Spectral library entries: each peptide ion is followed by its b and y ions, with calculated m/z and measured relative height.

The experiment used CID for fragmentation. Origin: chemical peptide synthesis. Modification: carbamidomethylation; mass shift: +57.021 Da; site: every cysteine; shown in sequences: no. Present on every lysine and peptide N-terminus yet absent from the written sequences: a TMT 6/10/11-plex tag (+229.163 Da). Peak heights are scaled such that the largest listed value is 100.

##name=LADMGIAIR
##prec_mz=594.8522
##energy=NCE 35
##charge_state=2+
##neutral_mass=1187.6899
175.119 ... 4% "y1"
288.203 ... 1% "y2"
343.254 ... 10% "b1"
359.240 ... 2% "y3"
414.291 ... 6% "b2"
529.346 ... 94% "y5"
660.386 ... 100% "y6"
717.380 ... 16% "b5"
775.413 ... 7% "y7"
830.464 ... 13% "b6"
846.450 ... 17% "y8"
901.501 ... 23% "b7"
1014.586 ... 11% "b8"
$$$$

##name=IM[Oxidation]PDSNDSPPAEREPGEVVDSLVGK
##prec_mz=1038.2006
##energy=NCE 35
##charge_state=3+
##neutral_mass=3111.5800
343.254 ... 11% "b1"
376.276 ... 5% "y1"
433.297 ... 16% "y2"
490.290 ... 5% "b2"
532.366 ... 11% "y3"
702.369 ... 16% "b4"
732.482 ... 74% "y5"
807.457 ... 32% "y13²⁺"
828.398 ... 5% "b13²⁺"
847.509 ... 11% "y6"
892.920 ... 5% "b14²⁺"
946.577 ... 5% "y7"
956.023 ... 16% "y16²⁺"
1004.549 ... 42% "y17²⁺"
1018.471 ... 74% "b7"
1045.646 ... 5% "y8"
1048.065 ... 100% "y18²⁺"
1105.503 ... 11% "b8"
1133.547 ... 5% "b19²⁺"
1191.060 ... 47% "b20²⁺"
1206.116 ... 68% "y21²⁺"
1291.118 ... 5% "b22²⁺"
1312.156 ... 32% "y23²⁺"
1328.762 ... 21% "y11"
1340.652 ... 11% "b23²⁺"
1385.674 ... 26% "y24²⁺"
$$$$

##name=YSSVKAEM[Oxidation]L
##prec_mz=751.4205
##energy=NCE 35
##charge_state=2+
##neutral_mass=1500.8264
393.234 ... 10% "b1"
480.266 ... 6% "b2"
512.316 ... 15% "b5²⁺"
547.834 ... 19% "b6²⁺"
567.298 ... 5% "b3"
612.355 ... 100% "b7²⁺"
666.366 ... 7% "b4"
685.873 ... 24% "b8²⁺"
836.475 ... 8% "y5"
935.543 ... 3% "y6"
1022.575 ... 4% "y7"
1023.624 ... 5% "b5"
1094.661 ... 3% "b6"
1109.607 ... 12% "y8"
1223.704 ... 3% "b7"
$$$$

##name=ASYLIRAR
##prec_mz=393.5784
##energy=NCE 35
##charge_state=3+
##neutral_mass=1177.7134
175.119 ... 32% "y1"
201.632 ... 2% "y3²⁺"
246.156 ... 19% "y2"
258.174 ... 8% "y4²⁺"
301.207 ... 5% "b1"
314.716 ... 10% "y5²⁺"
402.257 ... 7% "y3"
439.764 ... 22% "y7²⁺"
467.290 ... 69% "b6²⁺"
502.808 ... 31% "b7²⁺"
515.341 ... 11% "y4"
551.303 ... 100% "b3"
628.425 ... 4% "y5"
664.387 ... 44% "b4"
777.471 ... 4% "b5"
$$$$

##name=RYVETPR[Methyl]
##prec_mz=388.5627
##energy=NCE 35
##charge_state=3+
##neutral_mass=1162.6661
143.597 ... 3% "y2²⁺"
189.135 ... 43% "y1"
194.121 ... 44% "y3²⁺"
275.171 ... 22% "b2²⁺"
286.187 ... 51% "y2"
308.177 ... 4% "y5²⁺"
324.705 ... 12% "b3²⁺"
439.750 ... 100% "b5²⁺"
488.277 ... 19% "b6²⁺"
516.278 ... 66% "y4"
615.346 ... 15% "y5"
648.403 ... 3% "b3"
777.446 ... 2% "b4"
778.409 ... 10% "y6"
$$$$

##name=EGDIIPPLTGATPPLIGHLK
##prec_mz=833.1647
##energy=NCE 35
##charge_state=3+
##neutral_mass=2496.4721
313.713 ... 1% "y3²⁺"
376.276 ... 11% "y1"
398.766 ... 1% "y5²⁺"
455.308 ... 3% "y6²⁺"
489.360 ... 10% "y2"
531.261 ... 13% "b3"
602.884 ... 17% "y9²⁺"
626.419 ... 9% "y3"
638.403 ... 17% "y10²⁺"
644.345 ... 10% "b4"
683.440 ... 29% "y4"
717.438 ... 4% "y12²⁺"
757.429 ... 100% "b5"
796.524 ... 10% "y5"
854.482 ... 3% "b6"
871.032 ... 26% "y15²⁺"
909.608 ... 4% "y6"
927.574 ... 4% "y16²⁺"
984.116 ... 6% "y17²⁺"
1005.067 ... 9% "b18²⁺"
1006.661 ... 19% "y7"
1061.609 ... 6% "b19²⁺"
1064.619 ... 9% "b8"
1070.141 ... 1% "y19²⁺"
1103.714 ... 60% "y8"
1165.667 ... 4% "b9"
1204.761 ... 6% "y9"
1222.688 ... 3% "b10"
1293.725 ... 7% "b11"
1332.820 ... 1% "y11"
1394.773 ... 36% "b12"
1433.868 ... 1% "y12"
$$$$

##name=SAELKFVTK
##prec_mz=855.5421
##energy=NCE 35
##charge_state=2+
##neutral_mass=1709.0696
317.202 ... 15% "b1"
376.276 ... 55% "y1"
388.239 ... 17% "b2"
477.323 ... 78% "y2"
494.316 ... 8% "b5²⁺"
517.282 ... 63% "b3"
540.863 ... 13% "y5²⁺"
567.850 ... 27% "b6²⁺"
576.392 ... 44% "y3"
597.405 ... 73% "y6²⁺"
617.384 ... 23% "b7²⁺"
630.366 ... 27% "b4"
661.926 ... 22% "y7²⁺"
667.908 ... 28% "b8²⁺"
697.445 ... 44% "y8²⁺"
723.460 ... 100% "y4"
987.624 ... 79% "b5"
1080.718 ... 52% "y5"
1134.692 ... 56% "b6"
1193.802 ... 51% "y6"
1233.761 ... 73% "b7"
1322.845 ... 19% "y7"
1334.808 ... 40% "b8"
1393.882 ... 23% "y8"
$$$$